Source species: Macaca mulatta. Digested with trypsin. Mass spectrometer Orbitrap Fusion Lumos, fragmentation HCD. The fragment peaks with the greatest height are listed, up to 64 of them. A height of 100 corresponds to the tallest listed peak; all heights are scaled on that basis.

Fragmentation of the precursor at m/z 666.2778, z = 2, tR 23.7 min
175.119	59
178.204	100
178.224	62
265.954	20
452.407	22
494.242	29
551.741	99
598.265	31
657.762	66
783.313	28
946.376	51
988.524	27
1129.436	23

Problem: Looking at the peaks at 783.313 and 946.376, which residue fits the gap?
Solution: gap=163.063; residue=tyrosine (Y); residue mass=163.063

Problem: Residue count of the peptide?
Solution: Residue count: 10.

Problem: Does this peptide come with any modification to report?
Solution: Reportable modification: yes; carbamidomethylation on C5.

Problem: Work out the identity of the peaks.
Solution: 175.119 [y1+ +R]; 494.242 [y4+ +STM]; 783.313 [y6+ +C(cam)E]; 946.376 [y7+ +Y]; 551.741 [y8++ +R]; 657.762 [p-NH3++]

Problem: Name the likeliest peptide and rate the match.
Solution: NDRYC(cam)ESTMR [high]

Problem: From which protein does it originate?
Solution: Angiogenin (ANG, Q8WN63), residues 46 to 55 (other genes whose proteins hold it: 2).